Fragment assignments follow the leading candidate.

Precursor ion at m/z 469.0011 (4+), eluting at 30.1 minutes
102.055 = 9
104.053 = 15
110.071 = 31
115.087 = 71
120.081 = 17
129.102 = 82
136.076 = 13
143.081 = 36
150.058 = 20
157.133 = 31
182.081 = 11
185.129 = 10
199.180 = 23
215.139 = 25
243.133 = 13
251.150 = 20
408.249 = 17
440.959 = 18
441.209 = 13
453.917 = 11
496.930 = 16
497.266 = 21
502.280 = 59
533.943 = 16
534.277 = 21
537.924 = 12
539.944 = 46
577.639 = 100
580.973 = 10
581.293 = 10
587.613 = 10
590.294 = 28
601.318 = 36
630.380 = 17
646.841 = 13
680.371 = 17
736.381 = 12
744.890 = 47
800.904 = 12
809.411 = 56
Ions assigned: 150.058 = y1 | 502.280 = y4 | 630.380 = y5 | 408.249 = y7 2+ | 680.371 = y11 2+ | 453.917 = y11 3+ | 744.890 = y12 2+ | 496.930 = y12 3+ | 809.411 = y13 2+ | 539.944 = y13 3+ | 577.639 = y14 3+ | 601.318 = y15 3+ | 143.081 = b2 | 243.133 = y4-NH3 2+ | 736.381 = y12-NH3 2+ | 800.904 = y13-NH3 2+ | 115.087 = a2 | 157.133 = internal AL-CO | 185.129 = internal AL | 102.055 = imm. E | 104.053 = imm. M | 497.266 = y12 3+ isotope
Match: AALEEQRMEGKKPRVM 0.99
Modifications: none; Formula: C78H137N25O24S2; Theoretical neutral mass: 1871.9710 Da; Precursor error: +2.3 ppm; Share of listed intensity explained: 64%; Backbone bonds with an ion: 9 of 15; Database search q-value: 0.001; From protein: Pescadillo homolog (PES1, O00541); Residues: 497-512; Order taken from the database: Q6-E9, G10-K11, P13-V15

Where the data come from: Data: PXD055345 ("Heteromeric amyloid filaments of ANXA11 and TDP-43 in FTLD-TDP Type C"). Sample from Homo sapiens. Proteins were cut into peptides with chymotrypsin. Which instrument and fragmentation? Q Exactive Plus and HCD.